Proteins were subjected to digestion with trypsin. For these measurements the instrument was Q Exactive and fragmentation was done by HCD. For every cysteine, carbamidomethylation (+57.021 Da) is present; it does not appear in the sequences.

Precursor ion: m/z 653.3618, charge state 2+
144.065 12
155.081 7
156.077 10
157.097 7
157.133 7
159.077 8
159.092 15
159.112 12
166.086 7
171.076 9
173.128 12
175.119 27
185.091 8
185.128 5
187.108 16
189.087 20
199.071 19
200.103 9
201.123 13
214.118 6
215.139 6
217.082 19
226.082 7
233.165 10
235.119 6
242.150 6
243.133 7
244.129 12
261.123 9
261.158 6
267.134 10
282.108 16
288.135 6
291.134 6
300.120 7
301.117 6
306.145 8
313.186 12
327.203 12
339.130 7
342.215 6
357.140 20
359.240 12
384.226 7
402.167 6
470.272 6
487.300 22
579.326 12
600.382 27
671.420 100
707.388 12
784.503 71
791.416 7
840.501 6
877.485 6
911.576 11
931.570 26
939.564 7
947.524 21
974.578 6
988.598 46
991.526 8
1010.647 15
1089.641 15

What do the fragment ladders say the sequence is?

Since the precursor at m/z 653.3618 has charge 2+, its neutral mass is 1304.709 Da.

y series read C-terminus first; origin at water plus a proton (19.018):
y1 175.119: +156.101 = R
y3 359.240: +184.121 = a gap (could be A + L/I, in either order)
y4 487.300: +128.060 = Q
y5 600.382: +113.082 = L/I
y6 671.420: +71.038 = A
y7 784.503: +113.083 = L/I
y8 931.570: +147.067 = F
y9 988.598: +57.028 = G
y10 1089.641: +101.043 = T
MH+ exceeds the last y ion by 216.08, corresponding to a gap (could be D + T, or E + S, in either order)

From these steps alone: [216.08]TGFLALQ[184.121]R. L stands for leucine or isoleucine, which have the same mass.

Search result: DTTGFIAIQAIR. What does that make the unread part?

The gap of 216.08 is DT, calculated 216.075.
The gap of 184.121 is AI, calculated 184.121.
Peptide mass: 1304.709 Da (calculated).

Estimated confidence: 99%
Matched peaks: 157.133 is internal IA-CO; 159.077 is internal TG; 175.119 is y1; 185.128 is internal IA; 189.087 is a2; 199.071 is b2-H2O; 200.103 is internal QA; 217.082 is b2; 233.165 is internal FI-CO; 242.150 is internal IQ; 261.158 is internal FI; 288.135 is internal TGF-H2O; 300.120 is b3-H2O; 306.145 is internal TGF; 313.186 is internal AIQ; 342.215 is y3-NH3; 357.140 is b4-H2O; 359.240 is y3; 384.226 is internal AIQA; 470.272 is y4-NH3; 487.300 is y4; 600.382 is y5; 671.420 is y6; 784.503 is y7; 931.570 is y8; 988.598 is y9; 1089.641 is y10